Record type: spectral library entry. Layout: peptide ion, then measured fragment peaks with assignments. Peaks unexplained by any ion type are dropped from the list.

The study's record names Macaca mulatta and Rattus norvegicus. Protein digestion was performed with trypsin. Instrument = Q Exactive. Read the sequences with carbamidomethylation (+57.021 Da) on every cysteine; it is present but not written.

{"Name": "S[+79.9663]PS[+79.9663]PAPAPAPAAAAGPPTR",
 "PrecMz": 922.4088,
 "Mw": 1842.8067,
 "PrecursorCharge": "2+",
 "ions": [[141.102, 0.10, "PA-CO internal"], [167.081, 0.04, "b(2)-H3PO4"], [169.097, 0.15, "PA internal"], [175.119, 0.04, "y(1)"], [240.134, 0.04, "APA internal"], [265.058, 0.07, "b(2)"], [266.149, 0.05, "PAP internal"], [334.078, 0.18, "b(3)-H3PO4"], [336.092, 0.03, "S[+79.9663]PA internal"], [337.186, 0.20, "PAPA internal"], [408.220, 0.02, "PAPAA internal"], [431.131, 0.17, "b(4)-H3PO4"], [432.055, 0.05, "b(3)"], [454.750, 0.08, "y(10) 2+"], [470.271, 0.08, "y(4)"], [502.168, 0.31, "b(5)-H3PO4"], [505.274, 0.04, "PAPAPA internal"], [527.292, 0.10, "y(5)"], [538.793, 0.16, "y(12) 2+"], [572.150, 0.08, "a(5)"], [582.136, 0.04, "b(5)-H2O"], [598.329, 0.09, "y(6)"], [600.143, 0.05, "b(5)"], [622.839, 0.15, "y(14) 2+"], [669.368, 0.09, "y(7)"], [670.257, 0.19, "b(7)-H3PO4"], [706.885, 0.10, "y(16) 2+"], [740.396, 0.07, "y(8)"], [838.351, 0.04, "b(9)-H3PO4"], [908.493, 0.48, "y(10)"], [979.530, 0.07, "y(11)"], [1076.582, 1.00, "y(12)"], [1147.619, 0.08, "y(13)"], [1244.672, 0.97, "y(14)"], [1315.714, 0.04, "y(15)"], [1412.765, 0.14, "y(16)"]]}
Match probability: 0.99

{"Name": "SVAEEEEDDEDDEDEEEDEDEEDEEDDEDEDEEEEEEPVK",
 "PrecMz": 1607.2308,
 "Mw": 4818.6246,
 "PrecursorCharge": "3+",
 "ions": [[330.131, 0.07, "AEE internal"], [342.094, 0.07, "EDD-H2O internal"], [343.236, 1.00, "y(3)"], [356.111, 0.21, "EED-H2O internal"], [360.106, 0.14, "EDD internal"], [370.126, 0.09, "EEE-H2O internal"], [374.122, 0.25, "EED internal"], [388.138, 0.11, "EEE internal"], [454.269, 0.25, "y(4)-H2O"], [472.279, 0.30, "y(4)"], [489.149, 0.19, "EEDD internal"], [498.222, 0.08, "b(5)-H2O"], [503.164, 0.11, "EEED internal"], [516.234, 0.07, "b(5)"], [601.323, 0.25, "y(5)"], [627.265, 0.08, "b(6)-H2O"], [645.274, 0.07, "b(6)"], [730.367, 0.33, "y(6)"], [859.410, 0.32, "y(7)"], [889.347, 0.07, "b(8)"], [988.453, 0.29, "y(8)"], [1004.370, 0.11, "b(9)"], [1117.501, 0.19, "y(9)"], [1133.420, 0.07, "b(10)"], [1232.528, 0.34, "y(10)"], [1248.453, 0.07, "b(11)"], [1343.559, 0.08, "y(11)-H2O"], [1361.569, 0.20, "y(11)"], [1458.575, 0.06, "y(12)-H2O"], [1459.578, 0.06, "y(12)-NH3"], [1476.597, 0.41, "y(12)"], [1587.627, 0.09, "y(13)-H2O"], [1720.680, 0.23, "y(14)"], [1835.692, 0.31, "y(15)"], [1964.748, 0.14, "y(16)"], [2093.771, 0.09, "y(17)"]]}
Match probability: 0.90

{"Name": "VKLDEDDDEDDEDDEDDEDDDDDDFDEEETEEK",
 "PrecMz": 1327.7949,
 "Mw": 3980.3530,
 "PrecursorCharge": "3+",
 "ions": [[276.154, 0.36, "y(2)"], [342.093, 0.31, "DED-H2O internal"], [346.087, 0.24, "DDD internal"], [360.101, 0.47, "DED internal"], [387.185, 0.37, "y(3)-H2O"], [405.197, 0.23, "y(3)"], [456.278, 0.17, "b(4)"], [461.111, 0.18, "DDDD internal"], [475.129, 0.43, "DEDD internal"], [506.244, 0.79, "y(4)"], [585.322, 0.13, "b(5)"], [617.277, 0.18, "y(5)-H2O"], [635.285, 0.59, "y(5)"], [700.346, 0.20, "b(6)"], [746.320, 0.12, "y(6)-H2O"], [764.328, 0.60, "y(6)"], [815.376, 0.30, "b(7)"], [875.360, 0.20, "y(7)-H2O"], [893.370, 0.57, "y(7)"], [930.403, 0.40, "b(8)"], [1008.397, 1.00, "y(8)"], [1059.443, 0.39, "b(9)"], [1155.467, 0.52, "y(9)"], [1174.469, 0.42, "b(10)"], [1270.494, 0.44, "y(10)"], [1289.506, 0.40, "b(11)"], [1385.522, 0.39, "y(11)"], [1386.520, 0.41, "y(11) isotope"], [1418.539, 0.31, "b(12)"], [1500.543, 0.34, "y(12)"], [1533.567, 0.29, "b(13)"], [1534.565, 0.34, "b(13) isotope"], [1615.574, 0.37, "y(13)"], [1648.595, 0.22, "b(14)"], [1649.595, 0.26, "b(14) isotope"], [1730.601, 0.32, "y(14)"], [1845.629, 0.36, "y(15)"], [1892.664, 0.14, "b(16)"], [2007.701, 0.14, "b(17)"]]}
Match probability: 0.99